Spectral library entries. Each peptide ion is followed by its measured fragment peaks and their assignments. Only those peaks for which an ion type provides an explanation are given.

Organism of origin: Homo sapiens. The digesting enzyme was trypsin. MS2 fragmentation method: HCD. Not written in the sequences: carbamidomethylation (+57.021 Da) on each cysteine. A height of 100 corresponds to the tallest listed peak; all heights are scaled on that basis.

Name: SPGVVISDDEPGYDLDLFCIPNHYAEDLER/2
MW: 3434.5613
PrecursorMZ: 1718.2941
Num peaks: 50
155.082 4 int PG
157.097 5 a2
175.119 14 y1
185.092 4 b2
242.113 10 b3
254.149 7 int PGV
304.160 4 y2
313.187 10 a4
323.171 3 b4-H2O
341.182 16 b4
353.217 7 int PGVV
412.255 6 a5
417.245 29 y3
422.238 5 b5-H2O
433.172 5 int PGYD
440.250 26 b5
466.301 4 int PGVVI
525.340 7 a6
532.273 10 y4
535.321 6 b6-H2O
553.334 17 b6
640.367 4 b7
732.351 16 y6
755.395 11 b8
852.412 3 b9-H2O
870.419 24 b9
895.414 16 y7
981.452 8 b10-H2O
999.461 29 b10
1032.472 10 y8
1146.523 6 y9
1219.073 5 y20^2
1243.569 100 y10
1274.577 3 y21-H2O^2
1316.607 4 b13
1341.091 5 y22^2
1356.654 11 y11
1431.632 10 b14
1442.124 5 y24^2
1516.688 14 y12
1626.244 16 y28^2
1626.743 36 y28^2 M+1
1659.732 9 b16
1663.749 9 y13
1709.276 13 p-H2O^2
1709.777 30 p-NH3^2
1776.841 19 y14
1891.876 5 y15
2004.964 10 y16
2193.014 6 b20
Est. probability: 99%

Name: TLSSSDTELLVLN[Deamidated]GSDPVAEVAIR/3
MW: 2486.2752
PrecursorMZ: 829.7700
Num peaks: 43
173.056 4 int N[Deamidated]G
175.120 23 y1
183.114 4 int LS-H2O
185.166 8 int LV-CO
187.145 54 a2
197.129 10 b2-H2O
201.124 4 int LS
213.161 7 int LV
215.140 16 b2
229.119 9 int LN[Deamidated]
242.078 6 int N[Deamidated]GS-H2O
260.089 3 int N[Deamidated]GS
268.167 7 int PVA
271.178 3 y2-NH3
286.141 5 int LN[Deamidated]G
288.204 11 y2
328.187 5 int VLN[Deamidated]
359.241 23 y3
371.195 3 b4-H2O
375.117 8 int N[Deamidated]GSD
397.211 5 int PVAE
427.761 18 y8^2
458.311 27 y4
587.355 19 y5
658.391 54 y6
757.462 13 y7
803.344 8 b8-H2O
821.359 6 b8
854.513 100 y8
916.428 16 b9-H2O
934.439 11 b9
969.541 15 y9
1029.514 12 b10-H2O
1047.525 9 b10
1056.573 8 y10
1095.583 4 y11-H2O
1113.596 19 y11
1128.577 5 b11-H2O
1146.593 3 b11
1210.608 3 y12-H2O
1228.626 13 y12
1323.695 3 y13-H2O
1341.713 6 y13
Est. probability: 95%